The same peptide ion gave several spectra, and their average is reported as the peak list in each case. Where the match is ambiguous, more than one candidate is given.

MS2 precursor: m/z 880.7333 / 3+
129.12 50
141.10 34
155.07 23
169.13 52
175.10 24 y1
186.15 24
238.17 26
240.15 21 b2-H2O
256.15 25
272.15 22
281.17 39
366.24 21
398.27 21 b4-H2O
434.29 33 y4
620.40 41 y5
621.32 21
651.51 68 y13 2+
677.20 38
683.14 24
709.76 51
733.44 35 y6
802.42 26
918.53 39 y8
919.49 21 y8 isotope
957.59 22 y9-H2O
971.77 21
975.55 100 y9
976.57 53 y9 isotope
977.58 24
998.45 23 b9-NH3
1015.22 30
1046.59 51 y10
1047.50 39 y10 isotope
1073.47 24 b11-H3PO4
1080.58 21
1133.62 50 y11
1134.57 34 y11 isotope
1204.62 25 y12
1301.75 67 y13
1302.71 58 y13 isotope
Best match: KEASPAS[+79.9663]S[+79.9663]PVGPAPASAGGQIWSATR
Probability: 0.45
Close rivals: KEAS[+79.9663]PASS[+79.9663]PVGPAPASAGGQIWSATR (confidence 0.40); KEAS[+79.9663]PAS[+79.9663]SPVGPAPASAGGQIWSATR (confidence 0.15)
These differ only in where the modification sits.

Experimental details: organism=Zea mays. Ions fragmented via HCD. Low-resolution MS/MS; allow 0.5 m/z on fragment masses.